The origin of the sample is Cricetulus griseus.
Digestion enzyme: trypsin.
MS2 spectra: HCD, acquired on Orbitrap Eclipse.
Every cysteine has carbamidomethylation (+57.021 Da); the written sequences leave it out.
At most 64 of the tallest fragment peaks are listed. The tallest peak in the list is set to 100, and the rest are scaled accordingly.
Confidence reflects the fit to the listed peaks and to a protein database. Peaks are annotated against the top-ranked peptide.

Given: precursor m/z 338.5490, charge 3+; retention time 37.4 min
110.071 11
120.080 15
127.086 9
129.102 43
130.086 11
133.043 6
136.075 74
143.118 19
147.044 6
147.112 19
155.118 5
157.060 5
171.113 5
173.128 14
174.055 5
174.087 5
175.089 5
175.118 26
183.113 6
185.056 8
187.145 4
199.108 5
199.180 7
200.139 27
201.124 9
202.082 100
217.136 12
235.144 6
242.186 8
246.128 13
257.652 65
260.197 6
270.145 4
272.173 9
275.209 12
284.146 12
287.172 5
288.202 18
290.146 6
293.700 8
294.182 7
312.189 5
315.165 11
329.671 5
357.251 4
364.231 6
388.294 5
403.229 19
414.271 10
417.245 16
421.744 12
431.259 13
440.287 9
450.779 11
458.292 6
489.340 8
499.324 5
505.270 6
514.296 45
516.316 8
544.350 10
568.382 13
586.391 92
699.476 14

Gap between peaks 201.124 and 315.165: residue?
The interval measures 114.041 and matches asparagine (N), residue mass 114.043.

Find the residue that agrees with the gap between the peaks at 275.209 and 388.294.
Measured gap 113.085 versus residue mass 113.084: a match to leucine or isoleucine (L/I).

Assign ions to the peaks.
147.112 -> y1, 275.209 -> y2, 388.294 -> y3, 489.340 -> y4, 586.391 -> y5, 293.700 -> y5++, 699.476 -> y6, 450.779 -> y8++, 201.124 -> b2, 315.165 -> b3, 129.102 -> y1-H2O, 130.086 -> y1-NH3, 568.382 -> y5-H2O, 183.113 -> b2-H2O, 173.128 -> a2, 287.172 -> a3, 294.182 -> IPT-H2O internal, 312.189 -> IPT internal, 440.287 -> PTIK internal

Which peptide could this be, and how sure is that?
- ISNIPTIKK (confidence 0.99)

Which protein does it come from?
Glutathione S-transferase (H671_4g12947, A0A061I6A0), residues 201 to 209 (not unique: other genes encoding it, 1).

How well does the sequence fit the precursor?
Compared with the calculated m/z (338.5500), the error amounts to -2.9 ppm.